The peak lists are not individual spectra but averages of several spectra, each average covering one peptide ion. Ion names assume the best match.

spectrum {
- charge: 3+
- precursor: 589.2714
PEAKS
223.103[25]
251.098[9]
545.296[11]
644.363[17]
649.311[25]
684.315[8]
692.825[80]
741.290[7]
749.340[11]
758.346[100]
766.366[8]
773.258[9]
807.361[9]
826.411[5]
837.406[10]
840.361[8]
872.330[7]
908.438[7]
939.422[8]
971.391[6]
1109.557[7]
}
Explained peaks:
545.296	y5
644.363	y6 +V
1109.557	y10
649.311	y12²⁺ +GM
692.825	y13²⁺ +S
758.346	y14²⁺ +M
251.098	b2 +SY
684.315	y13-NH3²⁺
749.340	y14-H2O²⁺
223.103	a2
Proposed peptide: SYMSGMDNHVVVQGNK - 0.90
Elemental formula: C73H116N22O25S2; Order not fixed by the main ion series: S1-Y2, G5-M6, D7-V10, V12-K16

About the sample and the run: The sample derives from Zea mays. Fragmented by CID.